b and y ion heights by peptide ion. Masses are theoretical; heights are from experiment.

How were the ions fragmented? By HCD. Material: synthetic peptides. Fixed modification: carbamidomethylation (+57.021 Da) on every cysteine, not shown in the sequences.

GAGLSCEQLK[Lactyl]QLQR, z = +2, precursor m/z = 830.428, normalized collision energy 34
(129.066 120) b2
(175.119 999) y1
(186.087 290) b3
(299.171 71) b4
(303.178 368) y2
(386.203 144) b5
(416.262 457) y3
(544.320 628) y4
(675.277 80) b7
(744.436 833) y5
(857.520 732) y6
(985.579 693) y7
(1114.621 518) y8
(1244.594 106) b11

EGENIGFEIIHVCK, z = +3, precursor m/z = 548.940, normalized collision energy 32
(147.113 539) y1
(187.071 205) b2
(307.143 330) y2
(385.223 295) y6 2+
(406.212 375) y3
(430.157 105) b4
(449.744 552) y7 2+
(523.279 519) y8 2+
(543.271 941) y4
(551.789 999) y9 2+
(608.331 308) y10 2+
(656.355 630) y5
(665.353 144) y11 2+
(769.439 696) y6
(898.482 458) y7
(1045.550 9) y8
(1102.571 158) y9
(1215.655 24) y10

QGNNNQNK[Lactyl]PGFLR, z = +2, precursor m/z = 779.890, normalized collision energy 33
(175.119 277) y1
(186.087 89) b2
(288.203 122) y2
(300.130 45) b3
(435.271 41) y3
(492.293 78) y4
(589.346 999) y5
(789.462 193) y6
(903.505 250) y7
(1031.563 137) y8
(1145.606 102) y9
(1259.649 74) y10

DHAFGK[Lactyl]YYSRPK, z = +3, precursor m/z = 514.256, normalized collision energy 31
(147.113 220) y1
(200.637 6) y3 2+
(244.166 314) y2
(253.093 894) b2
(324.130 460) b3
(325.685 203) y5 2+
(364.672 167) b6 2+
(400.267 72) y3
(407.216 230) y6 2+
(446.203 55) b7 2+
(471.199 163) b4
(487.299 981) y4
(507.274 66) y7 2+
(528.220 208) b5
(535.785 103) y8 2+
(609.319 182) y9 2+
(644.838 242) y10 2+
(649.302 61) b10 2+
(650.362 999) y5
(728.336 521) b6
(813.425 912) y6
(891.400 93) b7
(1013.541 35) y7
(1070.563 44) y8
(1217.631 3) y9

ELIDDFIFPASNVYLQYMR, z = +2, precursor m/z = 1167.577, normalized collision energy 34
(175.119 157) y1
(243.134 221) b2
(1341.662 999) y11
(1488.730 697) y12